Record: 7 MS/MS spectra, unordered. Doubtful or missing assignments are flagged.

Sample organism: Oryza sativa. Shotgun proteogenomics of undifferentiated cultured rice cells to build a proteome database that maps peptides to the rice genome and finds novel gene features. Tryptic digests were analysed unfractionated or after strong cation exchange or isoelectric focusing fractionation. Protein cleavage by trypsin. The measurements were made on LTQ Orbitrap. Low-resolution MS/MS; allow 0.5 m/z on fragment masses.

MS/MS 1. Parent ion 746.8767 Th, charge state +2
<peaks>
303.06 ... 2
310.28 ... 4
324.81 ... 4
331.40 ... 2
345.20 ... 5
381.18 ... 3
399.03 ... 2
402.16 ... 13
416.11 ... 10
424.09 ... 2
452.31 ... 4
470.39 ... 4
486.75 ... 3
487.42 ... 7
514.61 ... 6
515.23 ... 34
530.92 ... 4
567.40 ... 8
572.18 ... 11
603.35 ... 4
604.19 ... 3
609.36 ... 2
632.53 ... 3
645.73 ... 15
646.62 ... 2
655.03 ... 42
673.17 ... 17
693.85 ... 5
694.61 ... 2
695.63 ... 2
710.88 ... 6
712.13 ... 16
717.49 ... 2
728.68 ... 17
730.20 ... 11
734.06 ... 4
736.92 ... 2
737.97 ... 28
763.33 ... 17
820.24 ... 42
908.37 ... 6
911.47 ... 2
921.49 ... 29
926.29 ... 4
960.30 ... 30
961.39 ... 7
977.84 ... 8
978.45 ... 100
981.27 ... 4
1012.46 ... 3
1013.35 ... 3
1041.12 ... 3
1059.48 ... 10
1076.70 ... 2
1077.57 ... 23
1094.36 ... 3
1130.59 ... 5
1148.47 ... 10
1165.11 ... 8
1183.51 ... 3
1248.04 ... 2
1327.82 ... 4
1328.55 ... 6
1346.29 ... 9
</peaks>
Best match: IAC(cam)AVGTGPVDAAYK
Confidence: 99%
Competing matches: none
Modifications: carbamidomethylation on C3
Fragment ions: {"y2": 310.28, "y3": 381.18, "y5": 567.40, "y7": 763.33, "y8": 820.24, "y9": 921.49, "y10": 978.45, "y11": 1077.57, "y12": 1148.47, "y13(2+)": 655.03, "b3": 345.20, "b4": 416.11, "b5": 515.23, "b6": 572.18, "b7": 673.17, "b8": 730.20, "b10": 926.29, "b13": 1183.51, "y11-18": 1059.48, "y12-18": 1130.59, "y13-18(2+)": 645.73, "b8-18": 712.13, "b10-18": 908.37, "b12-18": 1094.36, "b14-18": 1328.55, "prec-18(2+)": 737.97}

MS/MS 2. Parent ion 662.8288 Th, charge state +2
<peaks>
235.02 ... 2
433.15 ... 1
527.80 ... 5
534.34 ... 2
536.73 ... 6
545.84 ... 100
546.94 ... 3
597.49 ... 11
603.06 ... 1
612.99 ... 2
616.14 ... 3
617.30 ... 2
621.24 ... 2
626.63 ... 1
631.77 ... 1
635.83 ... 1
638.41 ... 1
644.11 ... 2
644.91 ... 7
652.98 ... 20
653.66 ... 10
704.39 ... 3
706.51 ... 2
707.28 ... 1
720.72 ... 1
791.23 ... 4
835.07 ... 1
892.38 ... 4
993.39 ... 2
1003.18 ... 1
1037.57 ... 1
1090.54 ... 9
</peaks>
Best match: YAPTTSPLSMEK
Confidence: 90%
Competing matches: none
Modifications: none
Fragment ions: {"y6": 704.39, "y7": 791.23, "y8": 892.38, "y9": 993.39, "y10": 1090.54, "y10(2+)": 545.84, "b2": 235.02, "b4": 433.15, "b5": 534.34, "b6": 621.24, "y10-18(2+)": 536.73, "prec-18(2+)": 653.66}

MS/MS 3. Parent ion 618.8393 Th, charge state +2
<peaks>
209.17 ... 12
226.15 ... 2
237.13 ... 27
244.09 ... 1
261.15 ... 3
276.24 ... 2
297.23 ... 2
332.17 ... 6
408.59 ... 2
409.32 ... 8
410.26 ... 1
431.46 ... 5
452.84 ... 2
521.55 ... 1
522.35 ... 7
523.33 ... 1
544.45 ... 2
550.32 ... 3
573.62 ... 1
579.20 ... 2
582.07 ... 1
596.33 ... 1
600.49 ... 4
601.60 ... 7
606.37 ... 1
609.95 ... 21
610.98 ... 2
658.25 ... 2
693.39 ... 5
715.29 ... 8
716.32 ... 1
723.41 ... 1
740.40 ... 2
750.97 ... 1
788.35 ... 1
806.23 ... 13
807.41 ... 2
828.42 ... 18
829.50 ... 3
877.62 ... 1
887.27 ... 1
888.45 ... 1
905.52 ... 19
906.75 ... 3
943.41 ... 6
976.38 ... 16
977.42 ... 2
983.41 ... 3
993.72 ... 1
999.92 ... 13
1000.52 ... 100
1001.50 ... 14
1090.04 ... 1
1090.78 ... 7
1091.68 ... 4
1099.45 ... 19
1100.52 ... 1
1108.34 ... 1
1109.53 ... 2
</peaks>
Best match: HVGDLGNIVANK
Confidence: 99%
Competing matches: none
Modifications: none
Fragment ions: {"y2": 261.15, "y3": 332.17, "y4": 431.46, "y7": 715.29, "y8": 828.42, "y9": 943.41, "y10": 1000.52, "y11": 1099.45, "y11(2+)": 550.32, "b2": 237.13, "b4": 409.32, "b5": 522.35, "b6": 579.20, "b7": 693.39, "b8": 806.23, "b9": 905.52, "b10": 976.38, "b11": 1090.78, "y10-17": 983.41, "b3-18": 276.24, "a2": 209.17, "prec-18(2+)": 609.95, "b4 iso1": 410.26, "b5 iso1": 523.33, "y7 iso1": 716.32, "b8 iso1": 807.41, "y8 iso1": 829.50, "b10 iso1": 977.42, "y10 iso1": 1001.50, "b11 iso1": 1091.68, "y11 iso1": 1100.52}

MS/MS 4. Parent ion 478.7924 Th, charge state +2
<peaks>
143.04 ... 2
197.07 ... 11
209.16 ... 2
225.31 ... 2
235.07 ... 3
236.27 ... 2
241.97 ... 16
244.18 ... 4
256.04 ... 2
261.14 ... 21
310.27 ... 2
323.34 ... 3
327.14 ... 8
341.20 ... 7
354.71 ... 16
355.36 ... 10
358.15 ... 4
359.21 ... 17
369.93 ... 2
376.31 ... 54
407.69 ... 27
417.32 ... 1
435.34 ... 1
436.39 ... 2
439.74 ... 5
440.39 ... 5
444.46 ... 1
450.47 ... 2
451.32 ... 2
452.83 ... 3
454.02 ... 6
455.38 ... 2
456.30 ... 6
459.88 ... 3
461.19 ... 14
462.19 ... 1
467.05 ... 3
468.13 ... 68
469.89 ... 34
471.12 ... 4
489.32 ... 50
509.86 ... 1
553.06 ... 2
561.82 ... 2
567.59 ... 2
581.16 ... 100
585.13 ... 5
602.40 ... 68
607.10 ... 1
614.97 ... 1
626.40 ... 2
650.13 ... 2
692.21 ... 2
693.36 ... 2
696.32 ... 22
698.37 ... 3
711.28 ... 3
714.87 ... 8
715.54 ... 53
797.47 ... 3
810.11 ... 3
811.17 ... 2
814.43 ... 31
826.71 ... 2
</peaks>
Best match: AAVLLLDNK
Confidence: 99%
Competing matches: none
Modifications: none
Fragment ions: {"y2": 261.14, "y3": 376.31, "y4": 489.32, "y5": 602.40, "y6": 715.54, "y7": 814.43, "y7(2+)": 407.69, "b2": 143.04, "b3": 241.97, "b4": 355.36, "b5": 468.13, "b6": 581.16, "b7": 696.32, "y2-17": 244.18, "y3-17": 359.21, "y6-17": 698.37, "y7-17": 797.47, "b5-18": 450.47, "a4": 327.14, "a5": 440.39, "prec-18(2+)": 469.89}

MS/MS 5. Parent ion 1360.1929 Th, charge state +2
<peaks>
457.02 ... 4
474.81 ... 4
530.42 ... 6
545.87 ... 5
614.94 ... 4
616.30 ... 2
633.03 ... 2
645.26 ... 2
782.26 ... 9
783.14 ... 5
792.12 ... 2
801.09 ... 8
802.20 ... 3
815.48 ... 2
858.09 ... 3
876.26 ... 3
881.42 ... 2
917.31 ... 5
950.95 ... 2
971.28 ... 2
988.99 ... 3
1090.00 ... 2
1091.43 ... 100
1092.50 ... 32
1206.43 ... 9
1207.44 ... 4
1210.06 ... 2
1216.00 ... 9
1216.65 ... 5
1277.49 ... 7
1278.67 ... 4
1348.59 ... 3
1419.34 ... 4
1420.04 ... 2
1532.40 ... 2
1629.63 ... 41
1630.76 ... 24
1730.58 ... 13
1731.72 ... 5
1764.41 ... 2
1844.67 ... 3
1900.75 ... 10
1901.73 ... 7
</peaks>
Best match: (ac)-MDSVASWGLTPLAAADPLVHDLLER
Confidence: 99%
Competing matches: none
Modifications: acetylation on the N-terminus
Fragment ions: {"y5": 645.26, "y6": 782.26, "y9": 1091.43, "y10": 1206.43, "y11": 1277.49, "y12": 1348.59, "y13": 1419.34, "y15": 1629.63, "y15(2+)": 815.48, "y16": 1730.58, "y18": 1900.75, "y18(2+)": 950.95, "y23(2+)": 1216.00, "b4": 474.81, "b5": 545.87, "b6": 633.03, "b8": 876.26, "b9": 988.99, "b4-18": 457.02, "b6-18": 614.94, "b7-18": 801.09, "b8-18": 858.09, "b9-18": 971.28, "y6 iso1": 783.14, "b7-18 iso1": 802.20, "y9 iso1": 1092.50, "y10 iso1": 1207.44, "y11 iso1": 1278.67, "y15 iso1": 1630.76, "y16 iso1": 1731.72, "y18 iso1": 1901.73}

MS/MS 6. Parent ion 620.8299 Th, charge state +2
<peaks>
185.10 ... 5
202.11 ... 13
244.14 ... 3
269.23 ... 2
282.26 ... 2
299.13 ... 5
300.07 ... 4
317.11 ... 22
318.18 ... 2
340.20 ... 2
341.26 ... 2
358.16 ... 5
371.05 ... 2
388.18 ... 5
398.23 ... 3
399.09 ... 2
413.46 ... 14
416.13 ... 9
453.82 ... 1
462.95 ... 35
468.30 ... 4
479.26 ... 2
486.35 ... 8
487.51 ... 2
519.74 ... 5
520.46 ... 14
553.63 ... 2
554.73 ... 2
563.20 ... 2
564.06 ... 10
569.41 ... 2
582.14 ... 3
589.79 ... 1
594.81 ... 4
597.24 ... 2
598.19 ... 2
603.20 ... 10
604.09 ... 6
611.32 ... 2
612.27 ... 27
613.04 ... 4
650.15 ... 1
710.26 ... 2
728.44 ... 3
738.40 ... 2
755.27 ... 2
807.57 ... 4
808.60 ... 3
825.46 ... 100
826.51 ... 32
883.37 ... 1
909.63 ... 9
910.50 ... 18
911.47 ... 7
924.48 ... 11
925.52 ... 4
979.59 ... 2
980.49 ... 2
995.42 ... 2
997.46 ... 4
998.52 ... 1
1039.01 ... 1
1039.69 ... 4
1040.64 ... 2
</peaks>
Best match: NSDVPLEKNPK
Confidence: 99%
Competing matches: none
Modifications: none
Fragment ions: {"y2": 244.14, "y3": 358.16, "y4": 486.35, "y6": 728.44, "y7": 825.46, "y7(2+)": 413.46, "y8": 924.48, "y8(2+)": 462.95, "y9": 1039.69, "y9(2+)": 520.46, "y10(2+)": 564.06, "b2": 202.11, "b3": 317.11, "b4": 416.13, "b9": 997.46, "y3-18": 340.20, "y4-18": 468.30, "y7-18": 807.57, "b2-17": 185.10, "b3-18": 299.13, "b4-18": 398.23, "b7-17": 738.40, "b9-17": 980.49, "a4": 388.18, "y4 iso1": 487.51, "y7 iso1": 826.51, "y8 iso1": 925.52, "b9 iso1": 998.52, "y9 iso1": 1040.64}

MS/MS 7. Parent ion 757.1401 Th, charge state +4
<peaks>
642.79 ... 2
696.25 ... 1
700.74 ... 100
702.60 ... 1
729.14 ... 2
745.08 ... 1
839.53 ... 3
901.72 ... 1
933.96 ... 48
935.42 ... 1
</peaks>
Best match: ILPWGPEAHSSSPGAATAC(cam)TIGGVPVHTVR
Confidence: 60%
Competing matches: none
Fragment ions: {"y26(3+)": 839.53, "y28(3+)": 933.96}